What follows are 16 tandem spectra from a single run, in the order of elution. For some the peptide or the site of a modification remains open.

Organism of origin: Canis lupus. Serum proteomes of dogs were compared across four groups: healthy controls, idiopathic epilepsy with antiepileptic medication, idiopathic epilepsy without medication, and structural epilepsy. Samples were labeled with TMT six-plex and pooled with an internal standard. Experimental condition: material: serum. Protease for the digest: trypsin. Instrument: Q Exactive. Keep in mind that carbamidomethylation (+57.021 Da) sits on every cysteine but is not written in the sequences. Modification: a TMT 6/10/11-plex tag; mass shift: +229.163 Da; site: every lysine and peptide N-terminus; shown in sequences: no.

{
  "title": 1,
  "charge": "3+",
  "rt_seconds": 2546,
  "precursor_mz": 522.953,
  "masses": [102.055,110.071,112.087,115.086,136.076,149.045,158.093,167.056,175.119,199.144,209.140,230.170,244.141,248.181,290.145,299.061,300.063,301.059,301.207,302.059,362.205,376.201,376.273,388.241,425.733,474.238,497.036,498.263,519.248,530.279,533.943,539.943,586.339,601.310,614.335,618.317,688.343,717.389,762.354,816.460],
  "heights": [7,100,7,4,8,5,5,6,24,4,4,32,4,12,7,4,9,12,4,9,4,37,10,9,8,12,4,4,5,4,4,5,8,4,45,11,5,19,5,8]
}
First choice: ASPEHVVVTQN[Deamidated]R [0.98]
PTMs: deamidation on N11
Backbone bonds with an ion: 9 of 11
Annotated peaks:
immonium E	102.055
immonium H	110.071
immonium R-NH3	112.087
y_1-NH3	158.093
y_1	175.119
int. VV	199.144
intact tag	230.170
y_2	290.145
b_1	301.207
b_5(2+)	376.201
b_2	388.241
b_6(2+)	425.733
y_4	519.248
a_4	586.339
b_4	614.335
y_5	618.317
b_11-NH3(2+)	688.343
y_6	717.389
y_7	816.460

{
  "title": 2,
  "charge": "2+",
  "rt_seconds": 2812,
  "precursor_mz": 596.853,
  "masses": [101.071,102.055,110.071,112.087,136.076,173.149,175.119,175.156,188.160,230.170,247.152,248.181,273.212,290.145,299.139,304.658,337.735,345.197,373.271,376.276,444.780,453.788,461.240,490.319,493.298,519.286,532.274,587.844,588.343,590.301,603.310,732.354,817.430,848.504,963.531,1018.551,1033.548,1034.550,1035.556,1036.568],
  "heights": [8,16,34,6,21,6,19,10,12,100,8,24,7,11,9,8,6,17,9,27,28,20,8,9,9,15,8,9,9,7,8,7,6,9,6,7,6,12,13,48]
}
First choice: DTGSLNK [0.98]
PTMs: only the fixed ones
Backbone bonds with an ion: 4 of 6
Specificity: one end was not made by the enzyme
Annotated peaks:
intact tag	230.170
b_1	345.197
y_1	376.276
y_2	490.319
precursor-H2O(2+)	587.844
precursor-NH3(2+)	588.343
b_4	590.301
b_6	817.430
y_6	848.504

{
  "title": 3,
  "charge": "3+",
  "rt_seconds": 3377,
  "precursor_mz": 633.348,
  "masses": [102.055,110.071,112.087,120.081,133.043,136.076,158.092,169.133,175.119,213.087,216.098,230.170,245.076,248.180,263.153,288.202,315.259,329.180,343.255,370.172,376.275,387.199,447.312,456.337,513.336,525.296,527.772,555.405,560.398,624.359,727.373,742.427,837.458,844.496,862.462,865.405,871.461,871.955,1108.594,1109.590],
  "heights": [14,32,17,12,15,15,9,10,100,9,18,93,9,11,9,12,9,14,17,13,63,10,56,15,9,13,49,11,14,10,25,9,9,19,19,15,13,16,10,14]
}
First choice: LLVSSDGNRPSGVPDR [0.40]
Annotated peaks:
immonium R-NH3	112.087
y_1-NH3	158.092
y_1	175.119
intact tag	230.170
a_1	315.259
b_1	343.255
y_3-NH3	370.172
y_3	387.199
b_2	456.337
y_10(2+)	527.772
b_3	555.405
y_7	727.373
b_6	844.496
b_15(2+)	862.462

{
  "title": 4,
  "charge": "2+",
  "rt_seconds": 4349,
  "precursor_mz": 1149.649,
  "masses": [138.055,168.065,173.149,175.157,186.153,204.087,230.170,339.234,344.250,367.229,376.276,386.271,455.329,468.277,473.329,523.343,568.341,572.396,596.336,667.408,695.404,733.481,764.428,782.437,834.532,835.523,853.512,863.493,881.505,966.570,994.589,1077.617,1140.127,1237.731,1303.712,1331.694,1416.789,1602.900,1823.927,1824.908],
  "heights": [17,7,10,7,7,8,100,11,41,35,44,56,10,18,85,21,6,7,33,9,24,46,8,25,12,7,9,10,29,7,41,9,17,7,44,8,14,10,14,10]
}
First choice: HTQVSVLPEGGETPLFK selected as M+1 [0.99]
PTMs: only the fixed ones
Backbone bonds with an ion: 12 of 16
Annotated peaks:
intact tag	230.170
a_1	339.234
b_1	367.229
y_1	376.276
b_2	468.277
y_2	523.343
a_3	568.341
b_3	596.336
a_4	667.408
b_4	695.404
y_4	733.481
b_5-H2O	764.428
b_5	782.437
y_5	834.532
a_6	853.512
b_6-H2O	863.493
b_6	881.505
b_7	994.589
y_8	1077.617
y_10	1303.712
y_11	1416.789
y_13	1602.900

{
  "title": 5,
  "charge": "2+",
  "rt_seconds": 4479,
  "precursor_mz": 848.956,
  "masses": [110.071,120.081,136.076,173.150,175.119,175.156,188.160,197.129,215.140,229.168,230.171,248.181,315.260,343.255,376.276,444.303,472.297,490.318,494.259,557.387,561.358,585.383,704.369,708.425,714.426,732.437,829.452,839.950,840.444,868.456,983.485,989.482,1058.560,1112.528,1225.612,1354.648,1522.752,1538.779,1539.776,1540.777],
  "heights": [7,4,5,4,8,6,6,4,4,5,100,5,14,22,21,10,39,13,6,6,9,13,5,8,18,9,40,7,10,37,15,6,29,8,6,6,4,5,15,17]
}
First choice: LEIEN[Deamidated]CFANK [0.99]
PTMs: deamidation on N5
Backbone bonds with an ion: 9 of 9
Annotated peaks:
immonium F	120.081
intact tag	230.171
a_1	315.260
b_1	343.255
y_1	376.276
a_2	444.303
b_2	472.297
y_2	490.318
a_3	557.387
y_3	561.358
b_3	585.383
y_4	708.425
b_4	714.426
b_5	829.452
precursor-H2O(2+)	839.950
precursor-NH3(2+)	840.444
y_5	868.456
y_6	983.485
b_6	989.482
y_7	1112.528
y_8	1225.612
y_9	1354.648

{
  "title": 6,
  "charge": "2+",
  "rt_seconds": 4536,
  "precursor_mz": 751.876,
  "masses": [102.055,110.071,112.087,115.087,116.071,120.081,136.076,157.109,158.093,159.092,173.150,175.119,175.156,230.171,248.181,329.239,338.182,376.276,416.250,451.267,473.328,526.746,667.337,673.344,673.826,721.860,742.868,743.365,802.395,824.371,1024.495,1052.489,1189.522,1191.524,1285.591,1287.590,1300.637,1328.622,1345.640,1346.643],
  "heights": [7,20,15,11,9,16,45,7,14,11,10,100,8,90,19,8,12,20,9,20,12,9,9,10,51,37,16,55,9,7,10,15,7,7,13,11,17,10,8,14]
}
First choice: WQEEVELYR and a sodium ion in place of a proton (+21.982 Da), position not fixed by the fragments [0.90]
Annotated peaks:
immonium E	102.055
immonium R-NH3	112.087
immonium Y	136.076
y_1-H2O	157.109
y_1-NH3	158.093
immonium W	159.092
y_1	175.119
intact tag	230.171
y_2	338.182
b_1	416.250
y_3	451.267
a_3	667.337
precursor-H2O(2+)	742.868
precursor-NH3(2+)	743.365
b_4	824.371
a_6	1024.495
b_6	1052.489
a_8	1300.637
b_8	1328.622

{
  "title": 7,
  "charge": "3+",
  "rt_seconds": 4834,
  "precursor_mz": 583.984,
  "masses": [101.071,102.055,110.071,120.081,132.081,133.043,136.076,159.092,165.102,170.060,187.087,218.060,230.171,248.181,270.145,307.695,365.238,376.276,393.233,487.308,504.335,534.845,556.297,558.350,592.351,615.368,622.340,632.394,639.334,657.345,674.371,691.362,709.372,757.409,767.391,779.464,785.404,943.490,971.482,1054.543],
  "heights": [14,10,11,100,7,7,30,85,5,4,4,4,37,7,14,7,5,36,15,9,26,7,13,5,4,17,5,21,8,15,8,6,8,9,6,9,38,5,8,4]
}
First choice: YYTQWFQQK [0.75]
Annotated peaks:
immonium Q	101.071
immonium F	120.081
immonium Y	136.076
immonium W	159.092
intact tag	230.171
a_1	365.238
y_1	376.276
b_1	393.233
y_2-NH3	487.308
y_2	504.335
b_2	556.297
y_3-NH3	615.368
y_3	632.394
b_3-H2O	639.334
b_3	657.345
a_4	757.409
b_4-H2O	767.391
y_4	779.464
b_4	785.404
a_5	943.490
b_5	971.482

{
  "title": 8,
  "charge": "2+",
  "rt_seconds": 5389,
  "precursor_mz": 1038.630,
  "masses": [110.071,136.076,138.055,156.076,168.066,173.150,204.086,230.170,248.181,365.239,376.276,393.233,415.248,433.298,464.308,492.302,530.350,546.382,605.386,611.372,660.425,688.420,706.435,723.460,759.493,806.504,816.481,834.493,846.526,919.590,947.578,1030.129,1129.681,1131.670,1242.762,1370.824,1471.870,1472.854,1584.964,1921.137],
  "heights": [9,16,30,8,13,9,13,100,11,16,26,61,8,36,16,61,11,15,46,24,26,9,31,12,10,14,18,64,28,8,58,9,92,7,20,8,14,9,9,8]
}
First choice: YVLTQLPSVSVNLGK [0.99]
PTMs: only the fixed ones
Backbone bonds with an ion: 13 of 14
Specificity: one end was not made by the enzyme
Annotated peaks:
immonium Y	136.076
intact tag	230.170
a_1	365.239
y_1	376.276
b_1	393.233
y_2	433.298
a_2	464.308
b_2	492.302
y_3	546.382
b_3	605.386
y_4	660.425
b_4-H2O	688.420
b_4	706.435
y_5	759.493
a_5	806.504
b_5-H2O	816.481
b_5	834.493
y_6	846.526
b_6	947.578
y_9	1129.681
b_8	1131.670
y_10	1242.762
y_11	1370.824
y_12	1471.870
y_13	1584.964

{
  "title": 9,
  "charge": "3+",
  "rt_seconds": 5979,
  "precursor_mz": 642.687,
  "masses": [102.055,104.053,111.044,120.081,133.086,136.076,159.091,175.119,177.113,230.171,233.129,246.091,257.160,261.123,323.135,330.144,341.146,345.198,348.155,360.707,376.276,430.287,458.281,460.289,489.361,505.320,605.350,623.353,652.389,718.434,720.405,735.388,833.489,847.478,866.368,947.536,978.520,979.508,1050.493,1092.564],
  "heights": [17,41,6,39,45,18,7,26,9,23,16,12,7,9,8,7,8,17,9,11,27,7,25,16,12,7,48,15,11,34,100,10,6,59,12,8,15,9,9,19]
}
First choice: DIFLEMNIPYSVVR selected as M+1 [0.99]
PTMs: only the fixed ones
Backbone bonds with an ion: 11 of 13
Annotated peaks:
immonium E	102.055
immonium M	104.053
immonium F	120.081
immonium Y	136.076
y_1	175.119
intact tag	230.171
int. PY-CO	233.129
int. MN	246.091
y_2-NH3	257.160
int. PY	261.123
int. PYS-H2O	330.144
b_1	345.198
int. PYS	348.155
y_6(2+)	360.707
a_2	430.287
b_2	458.281
y_4	460.289
b_3	605.350
y_5	623.353
b_4	718.434
y_6	720.405
y_7	833.489
b_5	847.478
y_8	947.536
b_6	978.520
b_7	1092.564

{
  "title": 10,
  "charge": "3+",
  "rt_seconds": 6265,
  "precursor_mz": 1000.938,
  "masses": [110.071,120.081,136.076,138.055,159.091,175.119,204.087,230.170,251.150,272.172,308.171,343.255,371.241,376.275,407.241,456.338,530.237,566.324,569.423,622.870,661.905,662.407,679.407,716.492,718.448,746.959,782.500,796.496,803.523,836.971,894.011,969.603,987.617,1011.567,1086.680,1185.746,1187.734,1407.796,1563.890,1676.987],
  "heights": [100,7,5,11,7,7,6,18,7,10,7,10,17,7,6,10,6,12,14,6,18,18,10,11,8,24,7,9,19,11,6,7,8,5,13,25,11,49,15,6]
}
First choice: LLLFSPSVVHLGVPLSVGVQLQDVPR selected as M+2 [0.90]
PTMs: only the fixed ones
Backbone bonds with an ion: 16 of 25
Annotated peaks:
immonium H	110.071
immonium F	120.081
y_1	175.119
intact tag	230.170
int. HL	251.150
y_2	272.172
int. HLG	308.171
b_1	343.255
y_3	371.241
int. VHLG	407.241
b_2	456.338
b_3	569.423
b_10(2+)	661.905
b_10(2+) iso1	662.407
b_4	716.492
b_11(2+)	718.448
b_12(2+)	746.959
b_13(2+)	796.496
b_5	803.523
b_7-H2O	969.603
b_7	987.617
y_9	1011.567
b_8	1086.680
b_9	1185.746
y_13	1407.796
y_15	1563.890

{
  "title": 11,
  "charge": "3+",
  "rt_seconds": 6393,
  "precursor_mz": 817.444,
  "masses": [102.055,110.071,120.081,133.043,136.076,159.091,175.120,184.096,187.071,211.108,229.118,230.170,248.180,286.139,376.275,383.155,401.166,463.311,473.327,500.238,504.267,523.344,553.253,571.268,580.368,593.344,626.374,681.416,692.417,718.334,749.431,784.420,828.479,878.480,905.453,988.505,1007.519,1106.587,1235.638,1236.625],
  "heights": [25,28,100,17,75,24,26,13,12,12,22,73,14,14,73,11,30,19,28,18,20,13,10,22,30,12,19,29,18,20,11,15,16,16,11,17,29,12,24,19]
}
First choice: LYSVGEEVEILCFTGFK selected as M+1 [0.99]
PTMs: only the fixed ones
Backbone bonds with an ion: 13 of 16
Annotated peaks:
immonium E	102.055
immonium F	120.081
immonium C(cam)	133.043
immonium Y	136.076
int. GE	187.071
int. EV-H2O	211.108
int. EV	229.118
intact tag	230.170
int. VGE	286.139
y_1	376.275
y_2	523.344
y_3	580.368
b_3	593.344
y_4	681.416
b_4	692.417
b_5	749.431
y_5	828.479
b_6	878.480
y_6	988.505
b_7	1007.519
b_8	1106.587
b_9	1235.638

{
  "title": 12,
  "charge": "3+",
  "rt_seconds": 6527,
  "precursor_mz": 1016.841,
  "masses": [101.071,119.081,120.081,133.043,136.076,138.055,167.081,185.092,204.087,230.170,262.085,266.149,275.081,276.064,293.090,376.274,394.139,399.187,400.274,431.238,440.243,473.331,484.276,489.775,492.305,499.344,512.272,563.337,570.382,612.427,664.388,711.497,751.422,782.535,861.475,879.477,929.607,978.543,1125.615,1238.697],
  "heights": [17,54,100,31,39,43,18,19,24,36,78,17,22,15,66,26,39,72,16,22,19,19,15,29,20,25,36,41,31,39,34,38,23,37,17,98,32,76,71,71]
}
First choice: YVATSQVFLPSVDIIQGSDEYITCN [0.90]
PTMs: only the fixed ones
Backbone bonds with an ion: 10 of 24
Specificity: one end was not made by the enzyme
Annotated peaks:
immonium Q	101.071
immonium F	120.081
immonium C(cam)	133.043
immonium Y	136.076
int. PS-H2O	167.081
int. PS	185.092
intact tag	230.170
int. TC	262.085
y_2-H2O	275.081
y_2-NH3	276.064
y_2	293.090
y_3	394.139
int. PSVD	399.187
b_2	492.305
int. PSVDI	512.272
b_3	563.337
b_4	664.388
b_5	751.422
b_6-H2O	861.475
b_6	879.477
b_7	978.543
b_8	1125.615
b_9	1238.697

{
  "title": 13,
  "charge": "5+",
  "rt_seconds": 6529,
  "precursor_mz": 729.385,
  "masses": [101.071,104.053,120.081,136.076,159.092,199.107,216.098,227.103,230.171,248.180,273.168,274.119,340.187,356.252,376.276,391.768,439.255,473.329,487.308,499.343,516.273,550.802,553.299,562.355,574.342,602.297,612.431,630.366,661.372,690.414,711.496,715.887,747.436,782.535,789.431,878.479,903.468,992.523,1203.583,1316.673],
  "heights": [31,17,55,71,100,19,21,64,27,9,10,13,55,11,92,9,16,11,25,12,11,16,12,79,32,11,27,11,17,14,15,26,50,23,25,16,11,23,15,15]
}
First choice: GSLSSQNQDGILSQSW[Oxidation]YIPELVNMGQWK selected as M+3 [0.85]
PTMs: oxidation on W16
Backbone bonds with an ion: 14 of 27
Annotated peaks:
immonium Q	101.071
immonium M	104.053
immonium Y	136.076
immonium W	159.092
int. PE-CO	199.107
int. SQ	216.098
int. PE	227.103
intact tag	230.171
y_2-NH3(2+)	273.168
int. IPE	340.187
y_1	376.276
int. PELV	439.255
b_3	487.308
int. PELVN	553.299
y_2	562.355
b_4	574.342
b_5	661.372
y_3	690.414
y_10(2+)	715.887
y_4	747.436
b_6	789.431
y_5	878.479
b_7	903.468
y_6	992.523
b_10	1203.583
b_11	1316.673

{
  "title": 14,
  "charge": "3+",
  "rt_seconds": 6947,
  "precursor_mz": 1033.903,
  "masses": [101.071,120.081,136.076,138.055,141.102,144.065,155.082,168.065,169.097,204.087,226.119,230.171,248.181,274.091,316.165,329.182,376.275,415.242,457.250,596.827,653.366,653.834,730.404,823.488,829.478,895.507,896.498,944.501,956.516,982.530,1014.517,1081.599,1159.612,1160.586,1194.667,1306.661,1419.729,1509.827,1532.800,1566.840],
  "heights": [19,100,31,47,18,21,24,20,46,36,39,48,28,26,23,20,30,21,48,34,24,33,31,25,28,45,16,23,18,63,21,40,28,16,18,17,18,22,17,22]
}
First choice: VTWNVDSQFLLGPAFLVSPVLEPNAR selected as M+1 [0.99]
PTMs: only the fixed ones
Backbone bonds with an ion: 13 of 25
Annotated peaks:
immonium Q	101.071
immonium F	120.081
int. PA-CO	141.102
int. GP	155.082
int. PA	169.097
int. GPA	226.119
intact tag	230.171
int. PAF	316.165
y_4	457.250
b_4	730.404
b_5	829.478
y_8	895.507
b_6	944.501
y_9	982.530
b_7-NH3	1014.517
y_10	1081.599
b_8	1159.612
y_11	1194.667
b_9	1306.661
b_10	1419.729
y_14	1509.827
y_15	1566.840

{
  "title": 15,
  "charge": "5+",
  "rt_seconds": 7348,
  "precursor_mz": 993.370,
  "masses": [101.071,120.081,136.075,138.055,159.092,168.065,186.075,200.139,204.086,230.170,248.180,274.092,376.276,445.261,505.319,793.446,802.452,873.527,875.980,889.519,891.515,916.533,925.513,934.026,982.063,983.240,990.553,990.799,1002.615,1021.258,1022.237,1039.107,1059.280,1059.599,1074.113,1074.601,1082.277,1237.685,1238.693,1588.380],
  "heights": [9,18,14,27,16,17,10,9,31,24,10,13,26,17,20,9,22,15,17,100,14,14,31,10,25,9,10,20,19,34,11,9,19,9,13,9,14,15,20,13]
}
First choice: EAEEKSVSLTAFVLIALKEAEDICIGQVNILPSSIEK selected as M+2 [0.85]
PTMs: only the fixed ones
Backbone bonds with an ion: 10 of 36
Annotated peaks:
immonium Q	101.071
immonium F	120.081
intact tag	230.170
y_1	376.276
y_6(2+)	445.261
y_2	505.319
b_11-H2O(2+)	793.446
b_11(2+)	802.452
b_12(2+)	875.980
y_6	889.519
b_13(2+)	925.513
b_14(2+)	982.063
y_7	1002.615
b_22(3+)	1021.258
b_16(2+)	1074.113

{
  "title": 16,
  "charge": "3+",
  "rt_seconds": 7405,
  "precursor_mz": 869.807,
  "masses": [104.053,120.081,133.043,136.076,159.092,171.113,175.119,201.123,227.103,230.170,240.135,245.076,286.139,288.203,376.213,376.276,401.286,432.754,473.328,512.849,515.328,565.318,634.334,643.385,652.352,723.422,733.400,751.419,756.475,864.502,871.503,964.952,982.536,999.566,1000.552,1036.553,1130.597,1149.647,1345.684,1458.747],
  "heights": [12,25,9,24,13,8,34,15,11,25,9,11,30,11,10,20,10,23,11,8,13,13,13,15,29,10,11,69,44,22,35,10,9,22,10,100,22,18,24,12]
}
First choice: ATYSVLGDILGSAMQN[Deamidated]LQNLLR [0.99]
PTMs: deamidation on N16
Backbone bonds with an ion: 16 of 21
Annotated peaks:
immonium M	104.053
immonium Y	136.076
int. LG	171.113
y_1	175.119
intact tag	230.170
int. LGD	286.139
y_2	288.203
y_3	401.286
y_4	515.328
b_3	565.318
b_4-H2O	634.334
y_5	643.385
b_4	652.352
a_5	723.422
b_5-H2O	733.400
b_5	751.419
y_6	756.475
b_6	864.502
y_7	871.503
y_8-NH3	982.536
y_8	999.566
b_8	1036.553
y_9	1130.597
b_9	1149.647
y_12	1345.684
y_13	1458.747